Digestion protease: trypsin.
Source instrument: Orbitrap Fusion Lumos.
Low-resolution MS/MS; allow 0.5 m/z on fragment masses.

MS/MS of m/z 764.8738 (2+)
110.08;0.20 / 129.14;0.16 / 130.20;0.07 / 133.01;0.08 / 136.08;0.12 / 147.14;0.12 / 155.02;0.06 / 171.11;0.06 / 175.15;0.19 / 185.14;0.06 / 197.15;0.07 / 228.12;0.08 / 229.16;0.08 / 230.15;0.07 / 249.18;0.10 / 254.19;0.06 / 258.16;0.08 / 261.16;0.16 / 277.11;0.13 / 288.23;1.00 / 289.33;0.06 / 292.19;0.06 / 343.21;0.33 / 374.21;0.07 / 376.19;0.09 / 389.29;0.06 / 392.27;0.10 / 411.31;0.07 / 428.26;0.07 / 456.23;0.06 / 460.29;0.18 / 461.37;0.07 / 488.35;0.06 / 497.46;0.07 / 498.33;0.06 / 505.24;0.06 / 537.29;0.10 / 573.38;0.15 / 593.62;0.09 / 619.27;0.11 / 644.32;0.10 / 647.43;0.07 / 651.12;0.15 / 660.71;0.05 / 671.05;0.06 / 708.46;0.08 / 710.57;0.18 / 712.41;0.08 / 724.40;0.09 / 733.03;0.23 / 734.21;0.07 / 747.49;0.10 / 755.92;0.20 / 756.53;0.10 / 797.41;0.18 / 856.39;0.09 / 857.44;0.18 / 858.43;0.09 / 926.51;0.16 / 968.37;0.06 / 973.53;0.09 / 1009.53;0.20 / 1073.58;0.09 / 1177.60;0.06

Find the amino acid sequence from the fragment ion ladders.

The precursor ion at m/z 764.8738 carries charge 2+, so its neutral mass is 1527.733 Da.

Take water plus a proton (19.018) as the start and read the y series from the C-terminus:
y1 175.15: +156.13 = R
y2 288.23: +113.08 = L/I
y4 460.29: +172.06 = possibly A + T, or D + G (order not shown)
y5 573.38: +113.09 = L/I
y6 710.57: +137.19 = H
y7 797.41: +86.84 = S
y8 926.51: +129.10 = E
y9 1073.58: +147.07 = possibly F, or M(+15.99)
Whole peptide (MH+) minus the last y ion: 455.16 = unidentified residues

For the b series, read from the N-terminus and start from a proton (1.007):
b2 228.12: +227.11 = possibly A + R, or K/Q + V, or L/I + N (order not shown)
b3 343.21: +115.09 = D
b4 456.23: +113.02 = L/I

So far the sequence reads [227.11 Da]DL[147.07 Da]ESHL[172.06 Da]LR, with masses in place of the unread parts. L is written for L/I.

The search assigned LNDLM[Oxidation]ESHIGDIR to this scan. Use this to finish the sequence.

Gap 227.11 -> LN (227.127)
Gap 147.07 -> M[Oxidation] (147.035)
Gap 172.06 -> GD (172.048)
Calculated mass 1527.735 Da; observed 1527.733 Da.

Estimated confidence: 99%
What each peak is:
m/z 110.08: imm H
m/z 175.15: y(1)
m/z 228.12: b(2)
m/z 288.23: y(2)
m/z 343.21: b(3)
m/z 428.26: a(4)
m/z 456.23: b(4)
m/z 460.29: y(4)
m/z 461.37: y(4) 13C
m/z 537.29: y(9)++
m/z 573.38: y(5)
m/z 708.46: y(12)++
m/z 710.57: y(6)
m/z 755.92: prec-H2O++
m/z 797.41: y(7)
m/z 926.51: y(8)
m/z 1073.58: y(9)